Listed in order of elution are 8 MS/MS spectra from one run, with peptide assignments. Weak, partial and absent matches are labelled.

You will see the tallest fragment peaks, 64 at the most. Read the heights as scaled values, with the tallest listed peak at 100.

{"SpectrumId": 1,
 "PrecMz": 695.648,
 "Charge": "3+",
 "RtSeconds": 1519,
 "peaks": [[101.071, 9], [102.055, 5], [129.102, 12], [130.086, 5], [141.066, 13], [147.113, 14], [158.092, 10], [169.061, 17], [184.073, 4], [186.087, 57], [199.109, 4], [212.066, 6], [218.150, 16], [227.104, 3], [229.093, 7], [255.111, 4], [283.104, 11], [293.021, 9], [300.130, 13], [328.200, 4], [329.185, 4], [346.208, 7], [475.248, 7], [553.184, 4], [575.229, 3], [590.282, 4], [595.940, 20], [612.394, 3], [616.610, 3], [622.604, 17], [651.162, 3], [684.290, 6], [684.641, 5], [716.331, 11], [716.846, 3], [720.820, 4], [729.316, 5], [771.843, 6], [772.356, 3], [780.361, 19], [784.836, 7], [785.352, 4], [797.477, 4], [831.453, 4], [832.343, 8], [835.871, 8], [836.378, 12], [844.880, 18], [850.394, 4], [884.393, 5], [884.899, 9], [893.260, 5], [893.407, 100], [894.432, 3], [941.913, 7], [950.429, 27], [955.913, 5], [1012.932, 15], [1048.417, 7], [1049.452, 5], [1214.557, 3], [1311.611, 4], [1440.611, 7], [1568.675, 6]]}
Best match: ANNPEQNRLSEC[+125.0477]EEQAK (probable, 90%)
Organism: Homo sapiens | Measured neutral mass: 2083.922 Da
Annotated peaks: 101.071 imm(Q), 102.055 imm(E), 129.102 y1-18, 130.086 y1-17, 147.113 y1, 158.092 a2, 169.061 b2-17, 186.087 b2, 199.109 internal PE-28, 218.150 y2, 227.104 internal PE, 229.093 internal NN, 283.104 b3-17, 300.130 b3, 328.200 y3-18, 329.185 y3-17, 346.208 y3, 475.248 y4, 595.940 y14^3+, 716.331 y11^2+, 771.843 y12-17^2+, 780.361 y12^2+, 832.343 y6, 835.871 y13-18^2+, 836.378 y13-18^2+ isotope, 844.880 y13^2+, 884.393 y14-18^2+, 884.899 y14-17^2+, 893.407 y14^2+, 941.913 y15-17^2+, 950.429 y15^2+, 1048.417 y8

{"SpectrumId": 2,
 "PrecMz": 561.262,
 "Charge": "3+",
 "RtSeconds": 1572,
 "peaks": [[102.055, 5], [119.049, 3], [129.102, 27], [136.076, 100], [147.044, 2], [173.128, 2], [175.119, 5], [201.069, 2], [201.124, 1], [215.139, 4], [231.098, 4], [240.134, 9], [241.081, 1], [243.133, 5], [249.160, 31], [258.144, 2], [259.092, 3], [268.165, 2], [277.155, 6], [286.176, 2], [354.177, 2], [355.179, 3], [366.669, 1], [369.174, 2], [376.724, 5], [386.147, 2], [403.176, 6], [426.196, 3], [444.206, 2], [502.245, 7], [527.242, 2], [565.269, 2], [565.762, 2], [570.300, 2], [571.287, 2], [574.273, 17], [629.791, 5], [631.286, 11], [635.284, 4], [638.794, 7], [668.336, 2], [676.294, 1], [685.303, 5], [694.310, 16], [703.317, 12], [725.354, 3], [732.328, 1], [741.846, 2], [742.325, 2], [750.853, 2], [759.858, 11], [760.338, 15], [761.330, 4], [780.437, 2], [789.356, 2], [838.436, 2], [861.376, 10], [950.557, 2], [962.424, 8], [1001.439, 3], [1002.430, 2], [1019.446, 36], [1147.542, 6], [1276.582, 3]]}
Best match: YLEEKGTTEEVC[+125.0477]R (probable, 90%)
Measured neutral mass: 1680.764 Da
Annotated peaks: 102.055 imm(E), 136.076 imm(Y), 175.119 y1, 215.139 internal LE-28, 231.098 internal TE, 240.134 internal EK-18, 241.081 internal EE-18, 243.133 internal LE, 249.160 a2, 258.144 internal EK, 259.092 internal EE, 277.155 b2, 386.147 y2-17, 403.176 y2, 426.196 y10^3+, 444.206 internal EEKG, 502.245 y3, 565.269 y9-18^2+, 565.762 y9-17^2+, 574.273 y9^2+, 629.791 y10-18^2+, 631.286 y4, 638.794 y10^2+, 694.310 y11-18^2+, 703.317 y11^2+, 742.325 y5-18, 750.853 y12-18^2+, 759.858 y12^2+, 861.376 y6, 962.424 y7, 1001.439 y8-18, 1019.446 y8, 1147.542 y9, 1276.582 y10

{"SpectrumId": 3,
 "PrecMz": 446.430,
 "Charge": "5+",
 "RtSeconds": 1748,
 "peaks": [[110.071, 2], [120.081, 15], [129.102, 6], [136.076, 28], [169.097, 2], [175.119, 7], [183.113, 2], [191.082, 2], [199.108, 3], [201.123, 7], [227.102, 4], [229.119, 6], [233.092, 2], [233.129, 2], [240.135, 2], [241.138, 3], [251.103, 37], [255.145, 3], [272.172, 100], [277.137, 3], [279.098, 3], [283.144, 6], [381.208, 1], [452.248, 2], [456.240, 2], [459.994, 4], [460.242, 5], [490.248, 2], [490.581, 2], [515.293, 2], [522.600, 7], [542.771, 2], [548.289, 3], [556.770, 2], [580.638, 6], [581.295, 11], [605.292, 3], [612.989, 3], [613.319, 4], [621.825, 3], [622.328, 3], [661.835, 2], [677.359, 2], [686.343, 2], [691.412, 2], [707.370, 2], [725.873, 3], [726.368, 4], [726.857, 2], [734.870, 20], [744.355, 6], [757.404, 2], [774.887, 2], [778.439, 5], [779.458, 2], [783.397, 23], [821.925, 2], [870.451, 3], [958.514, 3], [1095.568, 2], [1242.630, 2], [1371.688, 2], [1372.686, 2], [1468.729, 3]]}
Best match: IDYPPEFHQRPGYLKDPR (probable, 90%)
Molecular formula: C103H150N28O28 | Monoisotopic mass: 2227.1174 Da | Organism: Homo sapiens | Measured neutral mass: 2227.114 Da
Annotated peaks: 110.071 imm(H), 120.081 imm(F), 136.076 imm(Y), 175.119 y1, 199.108 internal PE-28, 201.123 a2, 227.102 internal PE, 229.119 b2, 251.103 internal DY-28, 255.145 y2-17, 272.172 y2, 279.098 internal DY, 515.293 y4, 548.289 y13^3+, 580.638 y14^3+, 612.989 y15^3+, 613.319 y15^3+ isotope, 757.404 y12^2+, 821.925 y13^2+, 870.451 y14^2+

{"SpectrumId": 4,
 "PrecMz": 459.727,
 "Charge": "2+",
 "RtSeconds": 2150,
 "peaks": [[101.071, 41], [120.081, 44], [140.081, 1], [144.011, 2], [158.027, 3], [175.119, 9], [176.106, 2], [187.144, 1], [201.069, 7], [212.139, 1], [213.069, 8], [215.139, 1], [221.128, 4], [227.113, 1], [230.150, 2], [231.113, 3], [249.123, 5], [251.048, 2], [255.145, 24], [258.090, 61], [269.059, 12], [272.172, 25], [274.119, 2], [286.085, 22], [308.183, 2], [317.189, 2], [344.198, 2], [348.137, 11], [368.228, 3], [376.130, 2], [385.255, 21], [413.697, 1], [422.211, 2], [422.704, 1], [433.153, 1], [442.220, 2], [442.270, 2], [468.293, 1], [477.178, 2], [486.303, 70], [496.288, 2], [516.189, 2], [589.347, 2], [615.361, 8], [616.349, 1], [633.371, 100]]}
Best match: GC[+125.0477]FTLPR (probable, 90%)
Organism: Homo sapiens | Measured neutral mass: 917.439 Da
Annotated peaks: 120.081 imm(F), 175.119 y1, 187.144 internal TL-28, 215.139 internal TL, 221.128 internal FT-28, 231.113 internal FT-18, 249.123 internal FT, 255.145 y2-17, 258.090 a2, 272.172 y2, 286.085 b2, 308.183 y5-18^2+, 317.189 y5^2+, 348.137 internal C[+125.0477]F-28, 368.228 y3-17, 376.130 internal C[+125.0477]F, 385.255 y3, 422.211 y6-18^2+, 422.704 y6-17^2+, 433.153 b3, 468.293 y4-18, 477.178 internal C[+125.0477]FT, 486.303 y4, 516.189 b4-18, 615.361 y5-18, 616.349 y5-17, 633.371 y5

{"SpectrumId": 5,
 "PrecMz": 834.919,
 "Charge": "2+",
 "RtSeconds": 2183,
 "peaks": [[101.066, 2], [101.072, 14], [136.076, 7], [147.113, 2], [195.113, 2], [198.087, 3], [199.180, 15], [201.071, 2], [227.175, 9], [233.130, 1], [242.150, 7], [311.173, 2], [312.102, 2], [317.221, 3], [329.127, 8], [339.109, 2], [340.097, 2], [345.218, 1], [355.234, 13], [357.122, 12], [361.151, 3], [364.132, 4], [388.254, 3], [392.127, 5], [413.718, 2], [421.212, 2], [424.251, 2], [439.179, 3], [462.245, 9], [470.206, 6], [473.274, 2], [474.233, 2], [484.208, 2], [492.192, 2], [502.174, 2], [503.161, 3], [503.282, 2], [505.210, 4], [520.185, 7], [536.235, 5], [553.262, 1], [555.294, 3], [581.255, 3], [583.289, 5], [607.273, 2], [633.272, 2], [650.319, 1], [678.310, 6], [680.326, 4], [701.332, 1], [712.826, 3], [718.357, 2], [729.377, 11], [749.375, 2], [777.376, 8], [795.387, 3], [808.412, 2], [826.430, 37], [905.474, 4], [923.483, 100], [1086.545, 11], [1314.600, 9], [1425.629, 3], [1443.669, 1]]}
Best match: LLQC[+125.0477]YPPPEDAAVK (probable, 90%)
Organism: Homo sapiens | Measured neutral mass: 1667.823 Da
Annotated peaks: 101.072 imm(Q), 136.076 imm(Y), 147.113 y1, 195.113 internal PP, 199.180 a2, 227.175 b2, 242.150 internal LQ, 317.221 y3, 329.127 internal QC[+125.0477]-28, 355.234 b3, 357.122 internal QC[+125.0477], 364.132 internal C[+125.0477]Y-28, 388.254 y4, 392.127 internal C[+125.0477]Y, 413.718 y8^2+, 439.179 internal PPED, 462.245 y9^2+, 470.206 internal LQC[+125.0477], 503.282 y5, 520.185 internal QC[+125.0477]Y, 536.235 internal PPPED, 555.294 a4, 581.255 internal PPEDAA, 583.289 b4, 607.273 internal PPPEDA, 633.272 internal LQC[+125.0477]Y, 712.826 y12-18^2+, 729.377 y7, 808.412 y8-18, 826.430 y8, 905.474 y9-18, 923.483 y9, 1086.545 y10, 1314.600 y11, 1425.629 y12-17

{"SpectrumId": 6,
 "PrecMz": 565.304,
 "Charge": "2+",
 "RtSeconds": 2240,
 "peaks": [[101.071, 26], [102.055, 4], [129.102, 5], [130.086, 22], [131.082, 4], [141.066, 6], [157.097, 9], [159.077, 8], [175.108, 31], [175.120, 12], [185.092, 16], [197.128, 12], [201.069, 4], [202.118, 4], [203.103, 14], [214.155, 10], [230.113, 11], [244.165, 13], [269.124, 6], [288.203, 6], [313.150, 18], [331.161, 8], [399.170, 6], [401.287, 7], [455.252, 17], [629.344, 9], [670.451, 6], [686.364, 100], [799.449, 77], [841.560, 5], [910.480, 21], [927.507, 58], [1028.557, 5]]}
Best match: TTQIGC[+125.0477]LLR (probable, 90%)
Organism: Homo sapiens | Measured neutral mass: 1128.593 Da
Annotated peaks: 101.071 imm(Q), 175.108 a2, 175.120 y1, 185.092 b2-18, 202.118 internal TQ-28, 203.103 b2, 230.113 internal TQ, 288.203 y2, 313.150 b3-18, 331.161 b3, 399.170 internal IGC[+125.0477], 401.287 y3, 629.344 y4, 686.364 y5, 799.449 y6, 910.480 y7-17, 927.507 y7, 1028.557 y8

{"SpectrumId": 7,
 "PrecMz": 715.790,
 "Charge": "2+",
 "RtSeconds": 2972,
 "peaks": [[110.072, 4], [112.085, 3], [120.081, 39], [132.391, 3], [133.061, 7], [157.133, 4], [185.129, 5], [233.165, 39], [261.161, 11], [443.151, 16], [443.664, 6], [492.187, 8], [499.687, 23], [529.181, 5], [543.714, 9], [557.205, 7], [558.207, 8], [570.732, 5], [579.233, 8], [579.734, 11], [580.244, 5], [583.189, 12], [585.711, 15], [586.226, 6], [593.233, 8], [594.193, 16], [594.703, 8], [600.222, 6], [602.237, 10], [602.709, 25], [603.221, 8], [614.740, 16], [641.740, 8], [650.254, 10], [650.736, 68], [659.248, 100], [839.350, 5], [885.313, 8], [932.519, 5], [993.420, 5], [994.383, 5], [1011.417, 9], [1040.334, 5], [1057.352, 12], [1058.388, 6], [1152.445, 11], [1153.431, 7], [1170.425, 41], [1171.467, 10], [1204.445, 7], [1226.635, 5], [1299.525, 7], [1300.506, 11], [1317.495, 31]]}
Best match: C[+125.0477]NNC[+125.0477]DQELNK (possible, 60%)
Measured neutral mass: 1429.565 Da
Annotated peaks: 261.161 y2, 1057.352 b7, 1170.425 b8

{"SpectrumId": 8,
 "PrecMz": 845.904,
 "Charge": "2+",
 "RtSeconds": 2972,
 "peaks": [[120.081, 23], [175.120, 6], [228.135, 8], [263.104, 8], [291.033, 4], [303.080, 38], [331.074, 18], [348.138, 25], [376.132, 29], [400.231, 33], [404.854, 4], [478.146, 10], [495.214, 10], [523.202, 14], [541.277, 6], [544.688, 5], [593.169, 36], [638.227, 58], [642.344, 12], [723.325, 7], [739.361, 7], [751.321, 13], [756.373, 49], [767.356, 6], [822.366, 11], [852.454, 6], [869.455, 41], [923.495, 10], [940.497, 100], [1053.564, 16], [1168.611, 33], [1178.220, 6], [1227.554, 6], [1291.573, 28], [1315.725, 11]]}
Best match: C[+125.0477]FFDIAINNQPAGR (probable, 90%)
Organism: Homo sapiens | Measured neutral mass: 1689.793 Da
Annotated peaks: 120.081 imm(F), 175.120 y1, 228.135 internal IN, 263.104 internal FD, 348.138 a2, 376.132 b2, 400.231 y4, 495.214 a3, 523.202 b3, 638.227 b4, 642.344 y6, 739.361 y7-17, 751.321 b5, 756.373 y7, 869.455 y8, 940.497 y9, 1053.564 y10, 1168.611 y11, 1291.573 b10

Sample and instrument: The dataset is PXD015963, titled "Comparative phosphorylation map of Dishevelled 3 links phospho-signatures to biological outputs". The biological material was derived from Homo sapiens. Sample conditions: strain: HEK293T; material: cells, anti-FLAG immunoprecipitate (DVL3 gel band); genotype: FLAG-DVL3 overexpression; treatment: TTBK2 co-expression; extract: unenriched digest. Proteins were proteolysed with trypsin. Fragment spectra were generated by HCD and measured on LTQ Orbitrap Elite.